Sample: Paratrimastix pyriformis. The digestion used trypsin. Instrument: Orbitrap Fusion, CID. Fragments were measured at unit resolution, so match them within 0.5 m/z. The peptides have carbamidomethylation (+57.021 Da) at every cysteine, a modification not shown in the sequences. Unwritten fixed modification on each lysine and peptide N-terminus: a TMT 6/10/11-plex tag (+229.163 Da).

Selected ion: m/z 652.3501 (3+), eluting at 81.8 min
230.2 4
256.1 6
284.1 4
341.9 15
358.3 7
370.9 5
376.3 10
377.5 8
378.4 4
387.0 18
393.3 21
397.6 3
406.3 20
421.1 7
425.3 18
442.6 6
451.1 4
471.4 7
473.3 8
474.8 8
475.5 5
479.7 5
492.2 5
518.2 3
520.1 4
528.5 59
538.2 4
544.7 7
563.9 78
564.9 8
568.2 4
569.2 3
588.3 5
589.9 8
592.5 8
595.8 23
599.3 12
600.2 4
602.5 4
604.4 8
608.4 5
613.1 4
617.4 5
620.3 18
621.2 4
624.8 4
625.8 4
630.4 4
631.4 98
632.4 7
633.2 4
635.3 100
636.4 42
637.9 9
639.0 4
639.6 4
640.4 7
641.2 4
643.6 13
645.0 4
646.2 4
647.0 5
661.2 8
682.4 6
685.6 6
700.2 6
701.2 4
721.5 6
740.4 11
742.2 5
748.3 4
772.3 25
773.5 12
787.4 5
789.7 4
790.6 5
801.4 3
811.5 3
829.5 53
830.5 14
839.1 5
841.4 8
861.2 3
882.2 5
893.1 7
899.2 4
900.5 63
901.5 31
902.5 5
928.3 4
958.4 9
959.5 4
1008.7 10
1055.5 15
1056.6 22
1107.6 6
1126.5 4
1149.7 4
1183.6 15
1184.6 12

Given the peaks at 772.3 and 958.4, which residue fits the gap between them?
The peaks are 186.1 apart, matching tryptophan (W) with residue mass 186.1.

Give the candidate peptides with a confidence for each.
* QLQTEAPWHPYVTR, probability 99%

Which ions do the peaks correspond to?
538.2 y4+, 635.3 y5+, 772.3 y6+, 387.0 y6++, 958.4 y7+, 479.7 y7++, 1055.5 y8+, 528.5 y8++, 1126.5 y9+, 563.9 y9++, 376.3 y9+++, 471.4 b2+, 599.3 b3+, 829.5 b5+, 900.5 b6+, 1183.6 b8+, 592.5 b8++, 600.2 b3+ isotope, 636.4 y5+ isotope, 773.5 y6+ isotope, 830.5 b5+ isotope, 901.5 b6+ isotope, 959.5 y7+ isotope, 1184.6 b8+ isotope

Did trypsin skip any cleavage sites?
Zero missed sites.

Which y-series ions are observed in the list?
y4, y5, y6, y7, y8 and y9.